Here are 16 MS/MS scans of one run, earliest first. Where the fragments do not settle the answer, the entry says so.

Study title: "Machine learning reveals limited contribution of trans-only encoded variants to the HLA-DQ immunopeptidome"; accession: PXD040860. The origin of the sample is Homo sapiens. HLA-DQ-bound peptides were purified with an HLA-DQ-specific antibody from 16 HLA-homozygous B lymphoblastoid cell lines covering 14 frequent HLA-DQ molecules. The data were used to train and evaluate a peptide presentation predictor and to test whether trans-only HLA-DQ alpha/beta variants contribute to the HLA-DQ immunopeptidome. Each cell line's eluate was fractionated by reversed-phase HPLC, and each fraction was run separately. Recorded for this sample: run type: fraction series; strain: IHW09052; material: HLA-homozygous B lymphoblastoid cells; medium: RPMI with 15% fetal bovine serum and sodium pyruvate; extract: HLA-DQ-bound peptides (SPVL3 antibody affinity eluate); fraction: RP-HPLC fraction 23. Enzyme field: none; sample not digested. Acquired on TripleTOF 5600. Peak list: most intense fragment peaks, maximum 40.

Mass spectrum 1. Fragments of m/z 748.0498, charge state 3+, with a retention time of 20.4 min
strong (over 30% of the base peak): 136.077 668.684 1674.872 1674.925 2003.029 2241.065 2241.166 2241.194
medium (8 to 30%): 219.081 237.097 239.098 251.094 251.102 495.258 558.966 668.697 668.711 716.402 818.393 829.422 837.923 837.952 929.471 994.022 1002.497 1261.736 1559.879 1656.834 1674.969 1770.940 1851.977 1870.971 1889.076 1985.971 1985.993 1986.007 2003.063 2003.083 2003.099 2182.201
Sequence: RPRARYYVQVAAQDLTDYG
P(correct): 60%
Other contenders: something else, probability 40%
Annotation: 136.077 is imm. Y | 1674.872 is b14 | 239.098 is y2 | 1559.879 is b13 | 994.022 is b17-NH3^2 | 829.422 is b14-NH3^2 | 1870.971 is b16-H2O | 837.952 is b14^2 | 716.402 is b12^2 | 1986.007 is b17-H2O | 1770.940 is b15-NH3

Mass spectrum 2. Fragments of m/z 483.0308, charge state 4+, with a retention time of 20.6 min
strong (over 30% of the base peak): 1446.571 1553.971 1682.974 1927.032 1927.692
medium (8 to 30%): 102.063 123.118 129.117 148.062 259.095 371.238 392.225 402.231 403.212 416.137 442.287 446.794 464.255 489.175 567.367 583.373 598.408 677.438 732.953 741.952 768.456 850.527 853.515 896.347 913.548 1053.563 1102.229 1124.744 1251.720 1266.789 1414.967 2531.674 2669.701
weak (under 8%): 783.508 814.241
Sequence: KSVRKIVSLLAASEAEVE
P(correct): 90%
Calculated mass: 1928.0942 Da | Precursor error: -0.1 ppm | Explained intensity: 28% | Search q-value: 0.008
Annotation: 1682.974 is b16 | 741.952 is b14^2 | 148.062 is y1 | 598.408 is b11^2 | 732.953 is b14-H2O^2 | 1124.744 is b10 | 768.456 is b15-H2O^2 | 677.438 is b13^2

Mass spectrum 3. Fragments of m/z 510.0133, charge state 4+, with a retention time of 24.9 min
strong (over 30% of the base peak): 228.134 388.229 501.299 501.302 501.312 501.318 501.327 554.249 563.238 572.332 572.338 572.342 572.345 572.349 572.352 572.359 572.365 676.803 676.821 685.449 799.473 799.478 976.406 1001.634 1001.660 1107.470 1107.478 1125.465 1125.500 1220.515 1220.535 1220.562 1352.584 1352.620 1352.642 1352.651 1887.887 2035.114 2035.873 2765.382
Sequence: MPHHDASTFTINIALNRV
P(correct): 90%
Calculated mass: 2036.0262 Da | Precursor error: -1.0 ppm | Explained intensity: 31% | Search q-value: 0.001
Annotation: 501.312 is y4 | 1107.470 is b10-H2O | 1125.465 is b10 | 572.352 is y5 | 1220.562 is b11-H2O | 388.229 is y3 | 563.238 is b10^2 | 676.803 is b12^2 | 685.449 is y6 | 572.332 is y10-NH3^2 | 799.478 is y7 | 1352.620 is b12

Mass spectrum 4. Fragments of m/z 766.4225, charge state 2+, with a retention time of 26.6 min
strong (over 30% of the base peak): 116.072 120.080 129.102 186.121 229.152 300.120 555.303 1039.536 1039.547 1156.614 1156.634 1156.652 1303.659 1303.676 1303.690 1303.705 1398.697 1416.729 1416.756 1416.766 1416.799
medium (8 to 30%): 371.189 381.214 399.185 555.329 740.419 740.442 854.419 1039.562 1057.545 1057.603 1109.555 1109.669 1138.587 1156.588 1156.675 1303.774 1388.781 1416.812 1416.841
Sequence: GKPVTTGVSETVFLP
P(correct): 90%
Calculated mass: 1530.8294 Da | Precursor error: +0.7 ppm | Explained intensity: 36% | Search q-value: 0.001
Annotation: 116.072 is y1 | 120.080 is imm. F | 1156.614 is b12 | 1303.690 is b13 | 229.152 is y2 | 186.121 is b2 | 1416.766 is b14 | 1039.547 is b11-H2O | 1057.545 is b11 | 1138.587 is b12-H2O | 740.419 is b8

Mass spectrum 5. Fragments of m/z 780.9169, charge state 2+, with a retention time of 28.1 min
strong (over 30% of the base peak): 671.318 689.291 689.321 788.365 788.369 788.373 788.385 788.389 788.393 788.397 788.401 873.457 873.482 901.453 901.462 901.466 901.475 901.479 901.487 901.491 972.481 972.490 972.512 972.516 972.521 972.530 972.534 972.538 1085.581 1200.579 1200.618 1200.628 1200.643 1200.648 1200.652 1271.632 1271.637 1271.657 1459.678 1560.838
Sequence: RSTQDTVIALDALSA
P(correct): 99%
Calculated mass: 1559.8155 Da | Precursor error: +2.4 ppm | Explained intensity: 25% | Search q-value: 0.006
Annotation: 1271.657 is b12 | 1200.618 is b11 | 689.321 is b6 | 1085.581 is b10 | 788.389 is b7 | 901.475 is b8 | 972.512 is b9 | 671.318 is b6-H2O | 873.482 is a8

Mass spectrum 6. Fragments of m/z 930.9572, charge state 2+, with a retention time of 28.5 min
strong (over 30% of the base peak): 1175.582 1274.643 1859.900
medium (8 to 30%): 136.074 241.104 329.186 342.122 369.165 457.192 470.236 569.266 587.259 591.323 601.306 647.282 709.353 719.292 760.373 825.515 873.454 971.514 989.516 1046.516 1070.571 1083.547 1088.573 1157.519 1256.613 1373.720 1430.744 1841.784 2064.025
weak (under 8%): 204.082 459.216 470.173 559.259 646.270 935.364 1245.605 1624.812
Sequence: EETAGVVSTNLIRNGDW
P(correct): 90%
Calculated mass: 1859.9014 Da | Precursor error: -0.8 ppm | Explained intensity: 45% | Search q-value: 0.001
Annotation: 1274.643 is y11 | 1175.582 is y10 | 1430.744 is y13 | 647.282 is y5 | 1373.720 is y12 | 1083.547 is b11-H2O | 569.266 is b6-H2O | 587.259 is b6 | 760.373 is y6 | 873.454 is y7

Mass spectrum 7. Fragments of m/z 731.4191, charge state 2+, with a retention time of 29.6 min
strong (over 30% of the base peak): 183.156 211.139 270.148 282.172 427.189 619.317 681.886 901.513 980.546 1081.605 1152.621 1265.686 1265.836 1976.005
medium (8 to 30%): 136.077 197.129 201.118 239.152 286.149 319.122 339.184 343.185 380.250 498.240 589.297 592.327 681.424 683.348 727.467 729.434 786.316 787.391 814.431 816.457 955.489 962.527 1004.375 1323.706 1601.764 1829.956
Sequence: VPIATFQIASSLSK
P(correct): 90%
Calculated mass: 1460.8239 Da | Precursor error: -0.2 ppm | Explained intensity: 33% | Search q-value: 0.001
Annotation: 1081.605 is y10 | 1152.621 is y11 | 1265.686 is y12 | 681.886 is y13^2 | 980.546 is y9 | 816.457 is y8-NH3 | 197.129 is b2 | 962.527 is y9-H2O | 592.327 is y6

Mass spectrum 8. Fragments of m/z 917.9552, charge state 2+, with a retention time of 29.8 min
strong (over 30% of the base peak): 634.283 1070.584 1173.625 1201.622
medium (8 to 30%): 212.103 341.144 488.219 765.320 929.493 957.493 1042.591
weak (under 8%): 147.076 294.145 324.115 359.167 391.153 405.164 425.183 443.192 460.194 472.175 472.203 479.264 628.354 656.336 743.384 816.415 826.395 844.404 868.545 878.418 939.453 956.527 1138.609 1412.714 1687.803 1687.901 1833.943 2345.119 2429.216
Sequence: SDRTPVSTIIMPNEFQ
P(correct): 99%
Calculated mass: 1833.8931 Da | Precursor error: +1.5 ppm | Explained intensity: 83% | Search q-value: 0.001
Annotation: 1201.622 is b11 | 1173.625 is a11 | 634.283 is y5 | 1070.584 is b10 | 1042.591 is a10 | 957.493 is b9 | 341.144 is int. PNE | 765.320 is y6 | 212.103 is int. PN | 826.395 is b8-H2O | 1412.714 is b13 | 294.145 is y2 | 844.404 is b8 | 443.192 is b4-NH3 | 147.076 is y1 | 656.336 is b6 | 816.415 is a8 | 878.418 is y7 | 359.167 is b3

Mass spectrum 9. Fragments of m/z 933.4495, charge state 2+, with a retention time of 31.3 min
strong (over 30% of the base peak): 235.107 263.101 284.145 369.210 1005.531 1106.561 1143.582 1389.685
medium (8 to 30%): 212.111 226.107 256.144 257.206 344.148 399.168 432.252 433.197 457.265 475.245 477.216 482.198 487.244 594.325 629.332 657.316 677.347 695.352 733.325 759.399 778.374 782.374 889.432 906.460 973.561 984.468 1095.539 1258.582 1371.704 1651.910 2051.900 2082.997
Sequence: DFVDPWTVQTSSAKGID
P(correct): 90%
Calculated mass: 1864.8843 Da | Precursor error: +0.1 ppm | Explained intensity: 46% | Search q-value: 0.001
Annotation: 235.107 is a2 | 1389.685 is y13 | 263.101 is b2 | 1005.531 is y10 | 1106.561 is y11 | 906.460 is y9 | 889.432 is y9-NH3 | 1258.582 is b11-H2O | 677.347 is y7 | 432.252 is y4 | 1371.704 is y13-H2O | 399.168 is int. DPW | 695.352 is y13^2

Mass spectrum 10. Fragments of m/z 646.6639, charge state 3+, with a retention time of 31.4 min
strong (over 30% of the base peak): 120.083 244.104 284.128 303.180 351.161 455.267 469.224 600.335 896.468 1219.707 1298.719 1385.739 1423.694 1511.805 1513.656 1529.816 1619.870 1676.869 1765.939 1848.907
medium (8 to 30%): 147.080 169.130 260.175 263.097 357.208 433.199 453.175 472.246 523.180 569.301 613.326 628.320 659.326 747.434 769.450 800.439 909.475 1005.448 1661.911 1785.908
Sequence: APDFSKLARAAAVSSGFDGA
P(correct): 90%
Calculated mass: 1936.9643 Da | Precursor error: +2.9 ppm | Explained intensity: 40% | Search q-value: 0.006
Annotation: 1529.816 is b16 | 120.083 is imm. F | 1676.869 is b17 | 896.468 is b18^2 | 1511.805 is b16-H2O | 1298.719 is b13 | 1385.739 is b14 | 1848.907 is b19 | 284.128 is b3 | 600.335 is b12^2 | 628.320 is b6-H2O

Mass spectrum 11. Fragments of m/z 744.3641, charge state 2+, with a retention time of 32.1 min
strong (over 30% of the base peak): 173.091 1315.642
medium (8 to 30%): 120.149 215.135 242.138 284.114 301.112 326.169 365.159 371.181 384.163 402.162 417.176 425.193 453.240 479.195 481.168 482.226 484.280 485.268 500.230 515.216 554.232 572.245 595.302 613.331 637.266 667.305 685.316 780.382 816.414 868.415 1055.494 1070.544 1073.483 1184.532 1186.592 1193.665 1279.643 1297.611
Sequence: GDQTSTIIQELEPG
P(correct): 90%
Calculated mass: 1486.7151 Da | Precursor error: -1.0 ppm | Explained intensity: 38% | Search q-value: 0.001
Annotation: 173.091 is y2 | 1315.642 is b12 | 1297.611 is b12-H2O | 685.316 is b7-H2O | 1186.592 is b11 | 402.162 is b4 | 816.414 is b8 | 1055.494 is b10-H2O | 301.112 is b3

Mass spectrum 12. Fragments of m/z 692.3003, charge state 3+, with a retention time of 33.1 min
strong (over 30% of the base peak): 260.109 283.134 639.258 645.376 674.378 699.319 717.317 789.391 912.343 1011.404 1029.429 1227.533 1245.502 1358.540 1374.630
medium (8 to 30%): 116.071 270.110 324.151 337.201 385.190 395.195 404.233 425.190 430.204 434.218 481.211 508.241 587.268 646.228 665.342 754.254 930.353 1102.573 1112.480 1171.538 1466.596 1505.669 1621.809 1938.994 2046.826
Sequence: APPEEDCTSVTDLPNAFDGP
P(correct): 90%
Calculated mass: 2073.8837 Da | Precursor error: -2.2 ppm | Explained intensity: 37% | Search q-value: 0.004
Annotation: 717.317 is y7 | 1029.429 is b10 | 699.319 is y7-H2O | 912.343 is b9-H2O | 1245.502 is b12 | 1011.404 is b10-H2O | 639.258 is b6 | 930.353 is b9 | 270.110 is y3-H2O | 395.195 is b4 | 116.071 is y1

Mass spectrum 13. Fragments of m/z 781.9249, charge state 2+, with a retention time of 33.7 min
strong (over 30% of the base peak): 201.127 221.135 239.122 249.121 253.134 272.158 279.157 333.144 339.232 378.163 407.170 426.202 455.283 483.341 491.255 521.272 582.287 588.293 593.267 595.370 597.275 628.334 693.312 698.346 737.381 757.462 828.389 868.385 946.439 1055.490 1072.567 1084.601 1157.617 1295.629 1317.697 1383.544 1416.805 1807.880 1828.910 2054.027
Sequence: TFEISDIGAKIAAVQ
P(correct): 90%
Calculated mass: 1561.8352 Da | Precursor error: +0.0 ppm | Explained intensity: 23% | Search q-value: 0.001
Annotation: 378.163 is b3 | 491.255 is b4 | 693.312 is b6 | 249.121 is b2 | 757.462 is y8 | 1157.617 is b11-H2O | 1317.697 is b13

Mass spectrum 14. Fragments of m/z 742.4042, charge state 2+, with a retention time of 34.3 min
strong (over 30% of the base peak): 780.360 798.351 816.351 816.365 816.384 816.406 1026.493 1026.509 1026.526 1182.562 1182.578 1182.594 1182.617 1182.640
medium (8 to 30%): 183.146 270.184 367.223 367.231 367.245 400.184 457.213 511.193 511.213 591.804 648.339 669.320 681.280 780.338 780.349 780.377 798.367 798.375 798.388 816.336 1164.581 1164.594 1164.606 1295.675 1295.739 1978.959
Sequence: EPSSQSTVPIVGIVA
P(correct): 90%
Calculated mass: 1482.7930 Da | Precursor error: +0.6 ppm | Explained intensity: 26% | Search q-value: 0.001
Annotation: 1182.594 is b12 | 816.365 is b8 | 1026.509 is b10 | 1295.675 is b13 | 511.213 is b5-H2O | 400.184 is int. PSSQ | 798.367 is b8-H2O | 367.231 is int. PIVG | 1164.594 is b12-H2O

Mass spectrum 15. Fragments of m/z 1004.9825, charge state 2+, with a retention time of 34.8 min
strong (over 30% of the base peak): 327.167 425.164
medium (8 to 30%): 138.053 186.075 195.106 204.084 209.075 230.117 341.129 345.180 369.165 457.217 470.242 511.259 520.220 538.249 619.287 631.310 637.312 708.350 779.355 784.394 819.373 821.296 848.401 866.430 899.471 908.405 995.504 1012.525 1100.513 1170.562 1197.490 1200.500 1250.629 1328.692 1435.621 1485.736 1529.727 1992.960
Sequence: [Acetyl]-MNHIVQTFSPVNSGQPPN
P(correct): 90%
Calculated mass: 2007.9473 Da | Precursor error: +1.6 ppm | Explained intensity: 37% | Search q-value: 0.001
Annotation: 327.167 is y3 | 425.164 is b3 | 230.117 is y2 | 995.504 is b8-H2O | 866.430 is b7 | 637.312 is b5 | 538.249 is b4 | 1100.513 is b9 | 848.401 is b7-H2O

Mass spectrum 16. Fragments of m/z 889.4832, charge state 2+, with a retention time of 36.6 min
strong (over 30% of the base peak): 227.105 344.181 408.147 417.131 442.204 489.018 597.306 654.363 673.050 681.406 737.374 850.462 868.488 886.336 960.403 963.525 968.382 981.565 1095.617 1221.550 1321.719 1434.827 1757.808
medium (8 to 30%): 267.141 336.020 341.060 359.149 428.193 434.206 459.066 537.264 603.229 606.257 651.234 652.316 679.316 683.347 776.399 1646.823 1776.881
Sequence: IPESQVITINPELPVE
P(correct): 90%
Calculated mass: 1776.9509 Da | Precursor error: +0.5 ppm | Explained intensity: 32% | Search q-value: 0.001
Annotation: 1434.827 is b13 | 344.181 is y3 | 850.462 is b8-H2O | 1321.719 is b12 | 654.363 is b6 | 1095.617 is b10 | 981.565 is b9 | 868.488 is b8 | 537.264 is b5-H2O